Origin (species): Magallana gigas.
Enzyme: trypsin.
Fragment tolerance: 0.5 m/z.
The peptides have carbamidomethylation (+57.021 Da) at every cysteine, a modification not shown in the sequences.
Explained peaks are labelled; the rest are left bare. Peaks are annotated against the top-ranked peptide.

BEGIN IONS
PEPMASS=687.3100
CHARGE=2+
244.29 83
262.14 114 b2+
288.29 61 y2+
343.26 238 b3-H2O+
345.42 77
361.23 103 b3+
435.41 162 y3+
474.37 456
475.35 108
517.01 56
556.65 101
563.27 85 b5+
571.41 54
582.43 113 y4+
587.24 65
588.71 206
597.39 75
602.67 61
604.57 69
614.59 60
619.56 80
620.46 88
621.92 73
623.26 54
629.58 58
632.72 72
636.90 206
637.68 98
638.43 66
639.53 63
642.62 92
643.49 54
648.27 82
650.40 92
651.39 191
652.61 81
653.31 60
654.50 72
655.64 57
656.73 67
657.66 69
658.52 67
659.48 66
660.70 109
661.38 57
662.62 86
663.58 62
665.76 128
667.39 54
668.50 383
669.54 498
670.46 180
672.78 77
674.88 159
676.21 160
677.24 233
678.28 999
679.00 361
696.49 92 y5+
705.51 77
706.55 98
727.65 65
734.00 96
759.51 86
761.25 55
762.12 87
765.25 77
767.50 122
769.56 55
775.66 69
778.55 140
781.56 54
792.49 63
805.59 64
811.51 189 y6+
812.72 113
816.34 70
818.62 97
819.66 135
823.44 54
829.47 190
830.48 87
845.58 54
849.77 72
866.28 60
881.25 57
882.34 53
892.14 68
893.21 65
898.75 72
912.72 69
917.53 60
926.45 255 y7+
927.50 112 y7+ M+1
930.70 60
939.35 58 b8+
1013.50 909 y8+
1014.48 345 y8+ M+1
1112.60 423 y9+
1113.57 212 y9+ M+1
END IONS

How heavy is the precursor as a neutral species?
Take the m/z, subtract 1.00728, multiply what remains by 2, and you get 1372.605 Da.

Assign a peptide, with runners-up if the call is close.
CTVSDDNFFLR, probability 99%

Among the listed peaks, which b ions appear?
b2, b3, b5 and b8.